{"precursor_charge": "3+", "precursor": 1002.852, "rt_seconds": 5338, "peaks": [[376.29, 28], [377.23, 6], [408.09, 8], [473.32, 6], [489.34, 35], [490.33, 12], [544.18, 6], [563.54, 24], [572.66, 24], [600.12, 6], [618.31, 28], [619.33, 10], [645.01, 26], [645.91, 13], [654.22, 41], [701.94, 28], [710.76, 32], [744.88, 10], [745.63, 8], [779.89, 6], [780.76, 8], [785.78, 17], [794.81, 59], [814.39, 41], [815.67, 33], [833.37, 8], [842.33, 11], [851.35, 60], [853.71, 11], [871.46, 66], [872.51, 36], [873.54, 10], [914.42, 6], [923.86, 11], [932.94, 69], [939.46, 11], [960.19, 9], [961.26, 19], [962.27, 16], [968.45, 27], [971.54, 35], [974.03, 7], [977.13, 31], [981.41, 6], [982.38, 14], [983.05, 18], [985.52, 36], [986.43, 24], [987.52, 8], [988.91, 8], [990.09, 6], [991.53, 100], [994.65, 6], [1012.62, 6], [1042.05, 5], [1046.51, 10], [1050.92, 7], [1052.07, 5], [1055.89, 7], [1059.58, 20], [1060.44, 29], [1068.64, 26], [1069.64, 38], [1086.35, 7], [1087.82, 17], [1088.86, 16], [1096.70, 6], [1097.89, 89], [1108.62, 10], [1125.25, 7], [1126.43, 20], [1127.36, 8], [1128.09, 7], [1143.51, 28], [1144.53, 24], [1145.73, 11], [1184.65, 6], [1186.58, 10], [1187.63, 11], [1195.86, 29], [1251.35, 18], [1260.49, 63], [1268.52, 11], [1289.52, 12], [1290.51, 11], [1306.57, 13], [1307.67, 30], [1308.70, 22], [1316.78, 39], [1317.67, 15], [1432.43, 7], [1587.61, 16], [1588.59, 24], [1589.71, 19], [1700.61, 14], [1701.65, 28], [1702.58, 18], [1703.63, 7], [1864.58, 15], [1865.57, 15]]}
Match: SSFVC[Carbamidomethyl]VILSHGDEGVIYGTNGPVELK[TMT6plex] (confident)
Calculated monoisotopic mass: 3005.5371 Da | Matched intensity: 37% | Protein match: Caspase-3 (Casp3, P70677) | Residues: 112-137 | Organism: Mus musculus | Stretches of unproven order: S2-L8, S9-H10, D12-G14, P22-V23
Marked peaks: 376.29 y1, 377.23 y1 M+1, 489.34 y2, 490.33 y2 M+1, 618.31 y3, 619.33 y3 M+1, 744.88 b14²⁺, 794.81 b15²⁺, 814.39 y5, 851.35 b16²⁺, 871.46 y6, 872.51 y6 M+1, 932.94 b17²⁺, 939.46 y16²⁺, 961.26 b18²⁺, 968.45 y7-NH3, 974.03 y25³⁺, 985.52 y7, 986.43 y7 M+1, 1042.05 y18-H2O²⁺, 1050.92 y18²⁺, 1059.58 b20-H2O²⁺, 1068.64 b20²⁺ or y8-H2O, 1143.51 y9, 1144.53 y9 M+1, 1187.63 b11, 1306.57 y10, 1587.61 b15, 1700.61 b16

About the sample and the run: Taxonomy: Mus musculus. The study asks how loss of sacsin, the protein mutated in the inherited cerebellar ataxia ARSACS, causes cellular deficits. Sacsin knockout and wild type human SH-SY5Y cells and mouse primary cortical neurons were profiled by proteome, phosphoproteome, kinome and surfaceome analyses. The single run here is a TMT-multiplexed primary neuron proteome search result that combines both genotypes. The digesting enzyme was trypsin. Dissociation method: CID. MS2 resolution: low (0.5 m/z tolerance).